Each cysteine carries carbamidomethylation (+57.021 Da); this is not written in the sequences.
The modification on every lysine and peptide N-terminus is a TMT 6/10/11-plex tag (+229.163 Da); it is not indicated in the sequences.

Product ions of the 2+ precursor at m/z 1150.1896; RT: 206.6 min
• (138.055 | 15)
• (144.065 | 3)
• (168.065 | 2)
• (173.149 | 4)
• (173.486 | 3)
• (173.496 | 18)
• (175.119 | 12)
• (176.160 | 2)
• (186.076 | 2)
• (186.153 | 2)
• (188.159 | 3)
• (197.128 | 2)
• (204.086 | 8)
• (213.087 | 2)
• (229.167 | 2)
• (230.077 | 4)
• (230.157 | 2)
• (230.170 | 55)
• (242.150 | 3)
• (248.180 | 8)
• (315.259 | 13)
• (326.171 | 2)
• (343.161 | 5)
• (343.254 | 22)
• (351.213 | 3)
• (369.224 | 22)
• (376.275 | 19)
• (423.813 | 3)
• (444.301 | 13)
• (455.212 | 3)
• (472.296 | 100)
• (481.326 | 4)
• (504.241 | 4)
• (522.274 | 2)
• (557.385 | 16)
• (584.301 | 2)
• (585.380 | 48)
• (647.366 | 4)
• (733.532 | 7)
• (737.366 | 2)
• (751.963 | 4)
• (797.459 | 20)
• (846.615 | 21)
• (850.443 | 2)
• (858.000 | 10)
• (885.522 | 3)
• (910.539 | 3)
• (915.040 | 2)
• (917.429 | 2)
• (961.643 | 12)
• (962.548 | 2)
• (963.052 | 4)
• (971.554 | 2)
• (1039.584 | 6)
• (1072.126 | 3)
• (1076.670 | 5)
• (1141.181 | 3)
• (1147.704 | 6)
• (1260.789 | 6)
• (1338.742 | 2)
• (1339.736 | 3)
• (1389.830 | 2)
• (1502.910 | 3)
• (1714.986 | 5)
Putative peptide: LEIPDLELADDLKK
Confidence: confident
Modified residues: only the fixed ones
Elemental formula: C96[13C]12H182N19[15N]3O31
Calculated monoisotopic mass: 2298.3655 Da
Backbone bonds with an ion: 12 of 13
Measured neutral mass: 2298.365 Da
Residues whose order the peaks leave open: P4-D5
Explained peaks: y1 +K 376.275, y2 +K 733.532, y3 +L 846.615, y4 +D 961.643, y5 +D 1076.670, y6 +A 1147.704, y7 +L 1260.789, y8 +E 1389.830, y9 +L 1502.910, y9(2+) 751.963, y11 +PD 1714.986, y11(2+) 858.000, b1 +L 343.254, b2 +E 472.296, b3 +I 585.380, b5 +PD 797.459, b6 +L 910.539, b7 +E 1039.584, b10 +LAD 1338.742, b13(2+) +DLK 962.548, a1 315.259, a2 444.301, a3 557.385, prec-H2O(2+) 1141.181, int(PD) 213.087, int(IPD) 326.171, int(EIPD) 455.212, cleaved tag 230.170, b13(2+) isotope 963.052, b10 isotope 1339.736

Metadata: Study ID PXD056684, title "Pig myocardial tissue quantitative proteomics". The sample comes from Sus scrofa domesticus. Sample conditions: strain: Large White; material: myocardial tissue. Cleavage enzyme: trypsin. Instrument: Orbitrap Fusion (fragmentation by HCD).